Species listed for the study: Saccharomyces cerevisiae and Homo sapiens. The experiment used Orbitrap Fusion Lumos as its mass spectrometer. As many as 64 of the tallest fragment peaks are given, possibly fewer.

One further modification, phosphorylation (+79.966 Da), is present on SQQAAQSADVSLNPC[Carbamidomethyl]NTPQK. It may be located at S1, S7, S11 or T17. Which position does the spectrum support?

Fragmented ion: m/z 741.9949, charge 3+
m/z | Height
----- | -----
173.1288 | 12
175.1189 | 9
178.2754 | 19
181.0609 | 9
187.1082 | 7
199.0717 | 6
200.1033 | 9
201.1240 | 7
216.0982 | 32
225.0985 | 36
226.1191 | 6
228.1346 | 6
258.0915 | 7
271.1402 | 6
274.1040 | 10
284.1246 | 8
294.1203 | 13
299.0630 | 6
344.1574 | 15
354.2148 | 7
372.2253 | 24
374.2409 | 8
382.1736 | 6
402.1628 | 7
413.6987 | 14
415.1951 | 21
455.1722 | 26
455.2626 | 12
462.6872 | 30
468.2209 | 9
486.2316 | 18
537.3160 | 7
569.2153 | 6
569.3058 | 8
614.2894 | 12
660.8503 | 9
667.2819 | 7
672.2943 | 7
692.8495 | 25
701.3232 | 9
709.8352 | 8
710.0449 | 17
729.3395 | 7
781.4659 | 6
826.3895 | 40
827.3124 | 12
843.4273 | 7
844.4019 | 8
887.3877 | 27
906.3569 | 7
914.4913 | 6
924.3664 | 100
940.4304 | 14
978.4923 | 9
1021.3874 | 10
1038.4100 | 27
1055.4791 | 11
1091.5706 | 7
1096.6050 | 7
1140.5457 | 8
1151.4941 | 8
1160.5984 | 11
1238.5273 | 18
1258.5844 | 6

The location is T17: SQQAAQSADVSLNPC[Carbamidomethyl]NT[Phospho]PQK. y7^2 at 462.6872, y7 at 924.3664 and y8 at 1038.4100: consistent with T17, not with S11. The fragment evidence, y7^2 at 462.6872, y7 at 924.3664 and y8 at 1038.4100, agrees with T17 but not with S7. b2 at 216.0982, y7^2 at 462.6872 and y7 at 924.3664 can be explained by T17 but not by S1.

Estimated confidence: 0.99
Fragment ions: 173.1288 -> internal SL-28; 187.1082 -> internal VS; 199.0717 -> b2-17; 200.1033 -> internal QA; 201.1240 -> internal SL; 216.0982 -> b2; 226.1191 -> internal PQ; 228.1346 -> y4-98^2; 258.0915 -> internal PC[Carbamidomethyl]; 271.1402 -> internal QAA; 274.1040 -> internal SAD; 344.1574 -> b3; 354.2148 -> y3-18; 372.2253 -> y3; 402.1628 -> internal QSAD; 413.6987 -> y7-98^2; 415.1951 -> b4; 455.2626 -> y4-98; 462.6872 -> y7^2; 468.2209 -> b5-18; 486.2316 -> b5; 569.3058 -> y5-98; 614.2894 -> b6; 667.2819 -> y5; 701.3232 -> b7; 729.3395 -> y6-98; 826.3895 -> y7-98; 827.3124 -> y6; 887.3877 -> b9; 906.3569 -> y7-18; 924.3664 -> y7; 940.4304 -> y8-98; 1021.3874 -> y8-17; 1038.4100 -> y8; 1055.4791 -> b11-18; 1140.5457 -> y10-98; 1151.4941 -> y9; 1238.5273 -> y10